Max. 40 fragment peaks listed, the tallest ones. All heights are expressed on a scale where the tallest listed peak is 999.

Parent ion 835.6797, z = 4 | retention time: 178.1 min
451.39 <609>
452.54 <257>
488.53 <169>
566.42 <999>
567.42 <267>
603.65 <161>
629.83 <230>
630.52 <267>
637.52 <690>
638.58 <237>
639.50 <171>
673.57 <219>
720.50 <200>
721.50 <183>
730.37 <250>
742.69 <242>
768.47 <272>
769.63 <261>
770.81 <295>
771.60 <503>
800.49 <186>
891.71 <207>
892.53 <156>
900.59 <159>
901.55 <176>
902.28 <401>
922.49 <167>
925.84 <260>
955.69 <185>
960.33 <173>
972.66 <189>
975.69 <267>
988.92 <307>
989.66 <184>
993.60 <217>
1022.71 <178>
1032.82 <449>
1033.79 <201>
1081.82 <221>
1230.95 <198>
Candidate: STNLLAAETASLEEQLQGWGEVMLMADK(tmtpro)
Match probability: 90%
Modified residues: a TMTpro tag on K28
Elemental formula: C138[13C]7H236N34[15N]2O49S2
Matched intensity: 43%
Bond coverage: 10 of 27
Source protein: ADP-ribosylation factor-like protein 6-interacting protein 1 (ARL6IP1, Q15041)
Location: 8-35
Taxon: Homo sapiens
Residues whose order the peaks leave open: S1-E8, S11-E14, Q15-Q17, W19-L24
Peak annotations:
y1 451.39
y1 13C 452.54
y2 566.42
y2 13C 567.42
y3 637.52
y3 13C 638.58
y10(2+) 742.69
y4 768.47
b8 800.49
y13(2+) or b17-18(2+) 891.71
b17(2+) 900.59
b9 901.55
y14(2+) 955.69
b10 972.66

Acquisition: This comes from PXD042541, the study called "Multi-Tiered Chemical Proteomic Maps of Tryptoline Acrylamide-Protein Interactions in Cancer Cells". Sample organism: Homo sapiens. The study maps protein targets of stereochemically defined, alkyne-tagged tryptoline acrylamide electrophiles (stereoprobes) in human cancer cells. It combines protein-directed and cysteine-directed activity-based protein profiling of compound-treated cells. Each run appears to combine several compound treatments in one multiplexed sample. Experimental condition: strain: Ramos; material: cells. The digest was prepared with trypsin. Ions fragmented via CID. Fragment masses are of low resolution, good to about 0.5 m/z.